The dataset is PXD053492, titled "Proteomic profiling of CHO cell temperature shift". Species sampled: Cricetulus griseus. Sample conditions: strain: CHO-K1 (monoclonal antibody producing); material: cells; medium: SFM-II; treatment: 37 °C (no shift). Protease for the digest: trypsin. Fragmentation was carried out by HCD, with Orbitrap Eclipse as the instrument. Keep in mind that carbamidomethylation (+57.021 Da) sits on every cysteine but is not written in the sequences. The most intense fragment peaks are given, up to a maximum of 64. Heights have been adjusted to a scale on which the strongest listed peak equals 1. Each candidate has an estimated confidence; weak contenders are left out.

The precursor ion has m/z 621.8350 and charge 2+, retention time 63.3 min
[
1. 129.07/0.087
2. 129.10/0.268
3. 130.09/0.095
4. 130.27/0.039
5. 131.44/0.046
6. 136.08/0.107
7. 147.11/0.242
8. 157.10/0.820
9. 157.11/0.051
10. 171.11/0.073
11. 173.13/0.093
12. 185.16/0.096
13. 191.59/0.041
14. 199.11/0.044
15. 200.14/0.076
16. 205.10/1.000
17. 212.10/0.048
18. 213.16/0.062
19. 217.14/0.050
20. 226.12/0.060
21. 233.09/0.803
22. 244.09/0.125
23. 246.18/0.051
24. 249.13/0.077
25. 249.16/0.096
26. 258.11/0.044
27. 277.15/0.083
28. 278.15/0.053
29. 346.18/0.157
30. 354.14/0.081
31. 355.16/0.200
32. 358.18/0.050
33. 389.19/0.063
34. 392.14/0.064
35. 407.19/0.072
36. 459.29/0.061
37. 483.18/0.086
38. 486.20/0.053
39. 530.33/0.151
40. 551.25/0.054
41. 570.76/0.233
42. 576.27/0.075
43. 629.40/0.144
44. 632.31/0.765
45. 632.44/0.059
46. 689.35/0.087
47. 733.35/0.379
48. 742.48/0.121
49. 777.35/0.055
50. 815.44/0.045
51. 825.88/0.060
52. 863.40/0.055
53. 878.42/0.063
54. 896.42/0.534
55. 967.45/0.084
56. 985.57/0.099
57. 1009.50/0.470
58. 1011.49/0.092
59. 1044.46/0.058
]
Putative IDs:
1. EQNELVAQALK | very likely, 90%
Modifications: none
Elemental formula: C53H91N15O19
Intensity explained: 15%
Bond coverage: 6 of 10
Observed mass: 1241.655 Da
Residues whose order the peaks leave open: E1-Q2, N3-E4, Q8-L10
Peak assignments:
[
1. 129.07/0.087 ?
2. 129.10/0.268 y1-H2O
3. 130.09/0.095 y1-NH3
4. 130.27/0.039 ?
5. 131.44/0.046 ?
6. 136.08/0.107 ?
7. 147.11/0.242 y1
8. 157.10/0.820 ?
9. 157.11/0.051 ?
10. 171.11/0.073 ?
11. 173.13/0.093 ?
12. 185.16/0.096 ?
13. 191.59/0.041 ?
14. 199.11/0.044 ?
15. 200.14/0.076 ?
16. 205.10/1.000 ?
17. 212.10/0.048 ?
18. 213.16/0.062 ?
19. 217.14/0.050 ?
20. 226.12/0.060 ?
21. 233.09/0.803 ?
22. 244.09/0.125 ?
23. 246.18/0.051 ?
24. 249.13/0.077 ?
25. 249.16/0.096 ?
26. 258.11/0.044 b2
27. 277.15/0.083 ?
28. 278.15/0.053 ?
29. 346.18/0.157 ?
30. 354.14/0.081 b3-H2O
31. 355.16/0.200 ?
32. 358.18/0.050 ?
33. 389.19/0.063 ?
34. 392.14/0.064 ?
35. 407.19/0.072 ?
36. 459.29/0.061 y4
37. 483.18/0.086 b4-H2O
38. 486.20/0.053 ?
39. 530.33/0.151 y5
40. 551.25/0.054 ?
41. 570.76/0.233 ?
42. 576.27/0.075 ?
43. 629.40/0.144 y6
44. 632.31/0.765 ?
45. 632.44/0.059 ?
46. 689.35/0.087 ?
47. 733.35/0.379 ?
48. 742.48/0.121 y7
49. 777.35/0.055 ?
50. 815.44/0.045 ?
51. 825.88/0.060 ?
52. 863.40/0.055 ?
53. 878.42/0.063 ?
54. 896.42/0.534 ?
55. 967.45/0.084 ?
56. 985.57/0.099 y9
57. 1009.50/0.470 ?
58. 1011.49/0.092 ?
59. 1044.46/0.058 ?
]